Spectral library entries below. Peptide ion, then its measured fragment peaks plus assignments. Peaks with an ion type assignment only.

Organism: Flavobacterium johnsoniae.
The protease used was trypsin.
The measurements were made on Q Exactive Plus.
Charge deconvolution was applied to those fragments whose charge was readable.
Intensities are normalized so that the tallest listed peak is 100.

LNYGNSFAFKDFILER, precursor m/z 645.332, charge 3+
136.076, 33 (imm. Y)
172.072, 4 (int. GN)
175.119, 20 (y1)
200.139, 11 (a2)
207.112, 4 (int. SF-CO)
211.108, 27 (b2-NH3)
228.134, 44 (b2)
235.108, 5 (int. SF)
250.119, 10 (int. NY-CO)
278.114, 5 (int. NY)
304.162, 6 (y2)
306.145, 6 (int. SFA)
400.220, 4 (y3-NH3)
417.245, 18 (y3)
460.765, 5 (y7++)
530.331, 10 (y4)
534.296, 7 (y8++)
677.397, 36 (y5)
792.424, 59 (y6)
902.445, 16 (y15-NH3++)
920.522, 39 (y7)
1067.592, 60 (y8)
1138.626, 76 (y9)
1285.708, 9 (y10)
1286.702, 10 (y10 iso1)
1372.727, 33 (y11)
1486.770, 25 (y12)
1526.778, 7 (y13-NH3)
1543.792, 79 (y13)
1689.836, 9 (y14-NH3)
1706.854, 100 (y14)
1820.895, 34 (y15)
Probability: 99%

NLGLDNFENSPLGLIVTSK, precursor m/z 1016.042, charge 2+
200.139, 44 (a2)
228.135, 59 (b2)
234.144, 19 (y2)
285.155, 63 (b3)
335.193, 67 (y3)
434.259, 58 (y4)
513.264, 8 (b5)
547.345, 56 (y5)
610.290, 9 (b6-NH3)
660.426, 11 (y6)
717.456, 27 (y7)
927.588, 100 (y9)
1128.657, 61 (y11)
1257.709, 56 (y12)
1404.764, 29 (y13)
1518.811, 21 (y14)
1633.834, 12 (y15)
Probability: 99%

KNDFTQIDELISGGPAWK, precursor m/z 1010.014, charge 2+
147.113, 3 (y1)
159.092, 6 (imm. W)
169.098, 1 (int. PA)
226.119, 2 (b2-NH3)
230.077, 2 (int. ND)
230.113, 2 (int. TQ)
243.145, 2 (b2)
333.192, 9 (y2)
340.160, 2 (b3-H2O)
341.145, 1 (b3-NH3)
358.171, 5 (b3)
377.144, 2 (int. NDF)
501.282, 9 (y4)
558.302, 4 (y5)
588.275, 2 (b5-H2O)
606.281, 3 (b5)
615.323, 10 (y6)
702.357, 25 (y7)
717.325, 2 (b6-NH3)
734.344, 3 (b6)
815.440, 8 (y8)
819.434, 2 (a7)
830.412, 2 (b7-NH3)
847.428, 6 (b7)
928.530, 5 (y9)
962.451, 6 (b8)
1001.006, 5 (precursor-H2O++)
1057.566, 9 (y10)
1091.504, 2 (b9)
1172.597, 22 (y11)
1204.585, 7 (b10)
1285.680, 15 (y12)
1317.681, 6 (b11)
1396.714, 1 (y13-NH3)
1404.711, 3 (b12)
1413.734, 7 (y13)
1514.780, 12 (y14)
1518.737, 6 (b14)
1661.859, 6 (y15)
1686.841, 3 (b16)
1776.884, 6 (y16)
1890.933, 2 (y17)
2019.015, 100 (precursor)
Probability: 99%

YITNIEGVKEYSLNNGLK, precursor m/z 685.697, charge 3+
745.418, 2 (y7)
782.422, 3 (y14++)
908.481, 2 (y8)
946.503, 2 (y17++)
1037.513, 2 (y9)
1165.634, 4 (y10)
1450.755, 7 (y13)
1677.870, 11 (y15)
1778.926, 100 (y16)
Probability: 99%

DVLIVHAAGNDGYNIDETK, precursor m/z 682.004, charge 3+
147.113, 5 (y1)
187.107, 100 (a2)
199.180, 5 (int. LI-CO)
209.103, 7 (int. HA)
209.138, 2 (int. VH-CO)
215.102, 37 (b2)
227.175, 5 (int. LI)
237.134, 9 (int. VH)
248.160, 13 (y2)
278.114, 2 (int. YN)
280.141, 3 (int. HAA)
308.171, 6 (int. VHA)
328.186, 18 (b3)
350.218, 8 (int. IVH)
359.192, 6 (y3-H2O)
377.204, 8 (y3)
421.255, 5 (int. IVHA)
441.271, 4 (b4)
463.302, 7 (int. LIVH)
492.230, 18 (y4)
677.399, 4 (b6)
702.329, 4 (y6-NH3)
719.355, 24 (y6)
748.433, 6 (b7)
819.475, 5 (b8)
882.419, 13 (y7)
939.439, 32 (y8)
990.533, 2 (b10)
1054.467, 16 (y9)
1162.586, 4 (b12)
1168.512, 3 (y10)
1225.540, 16 (y11)
1278.556, 5 (y12-H2O)
1296.568, 20 (y12)
1350.589, 5 (y13-NH3)
1367.607, 19 (y13)
1486.642, 9 (y14-H2O)
1504.666, 31 (y14)
1603.730, 12 (y15)
1698.805, 2 (y16-H2O)
1716.816, 11 (y16)
1812.882, 7 (y17-NH3)
1829.900, 25 (y17)
Probability: 99%